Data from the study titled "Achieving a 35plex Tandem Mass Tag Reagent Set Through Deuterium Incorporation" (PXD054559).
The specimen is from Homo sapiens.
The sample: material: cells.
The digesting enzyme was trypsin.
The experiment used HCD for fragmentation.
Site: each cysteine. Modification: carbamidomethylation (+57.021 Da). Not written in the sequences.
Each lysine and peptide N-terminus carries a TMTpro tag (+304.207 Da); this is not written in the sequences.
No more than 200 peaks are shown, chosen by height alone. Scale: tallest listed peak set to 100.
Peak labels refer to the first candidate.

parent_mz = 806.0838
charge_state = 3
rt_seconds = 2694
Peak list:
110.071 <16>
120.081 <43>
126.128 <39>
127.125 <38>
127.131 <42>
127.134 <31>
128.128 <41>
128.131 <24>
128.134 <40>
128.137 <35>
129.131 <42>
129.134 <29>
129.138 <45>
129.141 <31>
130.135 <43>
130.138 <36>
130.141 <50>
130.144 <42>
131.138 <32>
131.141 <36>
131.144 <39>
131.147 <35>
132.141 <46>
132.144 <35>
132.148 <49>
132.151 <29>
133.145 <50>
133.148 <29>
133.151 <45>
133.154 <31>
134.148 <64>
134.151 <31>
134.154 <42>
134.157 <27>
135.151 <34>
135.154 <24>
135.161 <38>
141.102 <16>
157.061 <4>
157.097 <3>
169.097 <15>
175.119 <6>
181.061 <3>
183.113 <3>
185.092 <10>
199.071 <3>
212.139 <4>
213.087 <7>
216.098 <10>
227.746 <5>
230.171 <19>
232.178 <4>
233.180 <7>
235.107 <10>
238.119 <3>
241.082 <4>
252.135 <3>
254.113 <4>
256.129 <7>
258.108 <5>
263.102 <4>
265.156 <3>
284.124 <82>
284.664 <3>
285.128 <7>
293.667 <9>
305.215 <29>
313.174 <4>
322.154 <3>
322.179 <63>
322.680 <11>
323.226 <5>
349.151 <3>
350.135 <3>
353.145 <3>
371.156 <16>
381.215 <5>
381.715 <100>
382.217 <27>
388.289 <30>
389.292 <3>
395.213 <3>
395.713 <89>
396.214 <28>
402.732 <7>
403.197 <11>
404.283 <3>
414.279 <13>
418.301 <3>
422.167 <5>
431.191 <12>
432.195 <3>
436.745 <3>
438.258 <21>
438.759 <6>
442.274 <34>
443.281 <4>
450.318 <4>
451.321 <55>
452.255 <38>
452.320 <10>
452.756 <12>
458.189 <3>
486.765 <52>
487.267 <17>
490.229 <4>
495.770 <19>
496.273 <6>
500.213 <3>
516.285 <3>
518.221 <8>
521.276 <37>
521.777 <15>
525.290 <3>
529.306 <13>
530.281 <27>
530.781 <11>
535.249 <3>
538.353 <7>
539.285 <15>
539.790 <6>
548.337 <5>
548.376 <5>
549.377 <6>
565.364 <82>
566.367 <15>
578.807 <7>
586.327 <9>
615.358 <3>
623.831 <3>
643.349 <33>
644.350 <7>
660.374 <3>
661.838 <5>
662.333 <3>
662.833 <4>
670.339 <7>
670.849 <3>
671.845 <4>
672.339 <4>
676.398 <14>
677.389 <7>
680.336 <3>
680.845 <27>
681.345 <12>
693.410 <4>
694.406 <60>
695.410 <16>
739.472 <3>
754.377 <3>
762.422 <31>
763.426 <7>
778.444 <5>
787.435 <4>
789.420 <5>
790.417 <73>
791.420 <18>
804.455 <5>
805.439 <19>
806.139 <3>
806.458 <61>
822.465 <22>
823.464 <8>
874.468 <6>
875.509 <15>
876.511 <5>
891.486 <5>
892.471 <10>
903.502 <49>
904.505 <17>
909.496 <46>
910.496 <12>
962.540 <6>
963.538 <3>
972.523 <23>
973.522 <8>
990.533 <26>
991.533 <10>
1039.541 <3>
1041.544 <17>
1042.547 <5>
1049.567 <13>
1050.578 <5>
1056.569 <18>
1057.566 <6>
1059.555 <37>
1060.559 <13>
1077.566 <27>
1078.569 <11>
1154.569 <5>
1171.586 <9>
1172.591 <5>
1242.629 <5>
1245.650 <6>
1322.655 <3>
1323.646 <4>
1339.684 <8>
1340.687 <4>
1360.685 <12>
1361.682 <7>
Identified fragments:
- y(1), 451.321
- y(2), 565.364
- y(3), 694.406
- y(4), 822.465
- y(5), 909.496
- y(6), 1056.569
- y(7), 1171.586
- y(8), 1242.629
- y(9), 1339.684
- y(9)^2+, 670.339
- b(1), 442.274
- b(2), 529.306
- b(2)^2+, 265.156
- b(3), 586.327
- b(3)^2+, 293.667
- b(4), 643.349
- b(4)^2+, 322.179
- b(5), 790.417
- b(5)^2+, 395.713
- b(6), 903.502
- b(6)^2+, 452.255
- b(7), 990.533
- b(7)^2+, 495.770
- b(8), 1077.566
- b(8)^2+, 539.285
- b(10), 1245.650
- b(11), 1360.685
- b(11)^2+, 680.845
- b(12)^2+, 754.377
- y(2)-NH3, 548.337
- y(3)-H2O, 676.398
- y(4)-H2O, 804.455
- y(4)-H2O^2+, 402.732
- y(5)-H2O, 891.486
- y(5)-NH3, 892.471
- y(6)-NH3, 1039.541
- y(7)-NH3, 1154.569
- y(9)-NH3, 1322.655
- y(9)-NH3^2+, 661.838
- b(3)-H2O^2+, 284.664
- b(4)-H2O^2+, 313.174
- b(7)-H2O, 972.523
- b(7)-H2O^2+, 486.765
- b(8)-H2O, 1059.555
- b(8)-H2O^2+, 530.281
- b(9)-H2O^2+, 578.807
- b(11)-H2O^2+, 671.845
- a(1), 414.279
- a(4), 615.358
- a(5), 762.422
- a(6), 875.509
- a(7), 962.540
- a(8), 1049.567
- int. PA-CO, 141.102
- int. SP-CO, 157.097
- int. PA, 169.097
- int. SP, 185.092
- int. SQ, 216.098
- int. FS, 235.107
- int. SPA-H2O, 238.119
- int. SPA, 256.129
- int. QE, 258.108
- int. DF, 263.102
- int. PAD, 284.124
- int. SGGF, 349.151
- int. DFS, 350.135
- int. SPAD, 371.156
- int. PADF, 431.191
- int. PADFS, 518.221
- Imm-H, 110.071
- Imm-F, 120.081
- tag ion, 305.215
- reporter ion, 126.128
- reporter ion, 127.125
- reporter ion, 127.131
- reporter ion, 127.134
- reporter ion, 128.128
- reporter ion, 128.131
- reporter ion, 128.134
- reporter ion, 128.137
- reporter ion, 129.131
- reporter ion, 129.134
- reporter ion, 129.138
- reporter ion, 129.141
- reporter ion, 130.135
- reporter ion, 130.138
- reporter ion, 130.141
- reporter ion, 130.144
- reporter ion, 131.138
- reporter ion, 131.141
- reporter ion, 131.144
- reporter ion, 131.147
- reporter ion, 132.141
- reporter ion, 132.144
- reporter ion, 132.148
- reporter ion, 132.151
- reporter ion, 133.145
- reporter ion, 133.148
- reporter ion, 133.151
- reporter ion, 133.154
- reporter ion, 134.148
- reporter ion, 134.151
- reporter ion, 134.154
- reporter ion, 134.157
- reporter ion, 135.151
- reporter ion, 135.154
- reporter ion, 135.161
- int. PAD M+1, 285.128
- b(4)^2+ M+1, 322.680
- b(5)^2+ M+1, 396.214
- int. PADF M+1, 432.195
- b(1) M+1, 443.281
- b(6)^2+ M+1, 452.756
- b(7)-H2O^2+ M+1, 487.267
- b(7)^2+ M+1, 496.273
- b(8)-H2O^2+ M+1, 530.781
- b(8)^2+ M+1, 539.790
- y(2) M+1, 566.367
- b(4) M+1, 644.350
- b(11)^2+ M+1, 681.345
- y(3) M+1, 695.410
- a(5) M+1, 763.426
- b(5) M+1, 791.420
- y(4) M+1, 823.464
- a(6) M+1, 876.511
- b(6) M+1, 904.505
- y(5) M+1, 910.496
- a(7) M+1, 963.538
- b(7)-H2O M+1, 973.522
- b(7) M+1, 991.533
- a(8) M+1, 1050.578
- y(6) M+1, 1057.566
- b(8)-H2O M+1, 1060.559
- b(8) M+1, 1078.569
- y(7) M+1, 1172.591
- y(9) M+1, 1340.687
- b(11) M+1, 1361.682
Best match: HSGGFLSSPADFSQENK [high]
Modifications: only the fixed ones
Elemental formula: C94[13C]14H164N24[15N]4O34
Theoretical neutral mass: 2415.2316 Da
Error: -0.8 ppm
Share of listed intensity explained: 84%
Bonds covered: 16 of 16
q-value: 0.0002
Species: Homo sapiens
Measured neutral mass: 2415.230 Da
Order taken from the database: none